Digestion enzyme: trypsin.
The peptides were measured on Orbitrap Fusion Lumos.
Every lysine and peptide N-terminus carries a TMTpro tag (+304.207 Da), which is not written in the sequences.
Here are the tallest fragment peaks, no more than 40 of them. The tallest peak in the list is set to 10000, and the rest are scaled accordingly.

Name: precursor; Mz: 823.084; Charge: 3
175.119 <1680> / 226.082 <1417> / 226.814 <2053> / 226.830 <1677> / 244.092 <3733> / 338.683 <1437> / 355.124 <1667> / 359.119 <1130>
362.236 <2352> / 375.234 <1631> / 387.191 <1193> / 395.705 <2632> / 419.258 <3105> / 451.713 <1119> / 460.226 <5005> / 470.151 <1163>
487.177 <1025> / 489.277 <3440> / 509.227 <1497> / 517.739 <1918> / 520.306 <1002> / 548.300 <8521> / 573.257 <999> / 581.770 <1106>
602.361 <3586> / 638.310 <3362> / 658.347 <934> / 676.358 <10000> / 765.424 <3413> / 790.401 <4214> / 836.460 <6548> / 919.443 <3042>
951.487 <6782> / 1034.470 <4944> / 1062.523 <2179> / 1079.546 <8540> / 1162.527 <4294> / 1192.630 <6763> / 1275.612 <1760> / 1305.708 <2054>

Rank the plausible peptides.
GGEQNEDQLLQDAYLNSLR [very high, 99%]

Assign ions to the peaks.
175.12	y1
226.08	int(NE-H2O)
244.09	int(NE)
359.12	int(NED)
362.24	b1
375.23	y3
419.26	b2
487.18	int(QNED)
489.28	y4
520.31	a3
548.30	b3
602.36	y5
658.35	b4-H2O
676.36	b4
765.42	y6
790.40	b5
836.46	y7
919.44	b6
951.49	y8
1034.47	b7
1062.52	y9-NH3
1079.55	y9
1162.53	b8
1192.63	y10
1275.61	b9
1305.71	y11

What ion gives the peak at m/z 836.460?
The ion y7 gives the peak at m/z 836.460; it corresponds to the last 7 residues (AYLNSLR), charge 1+.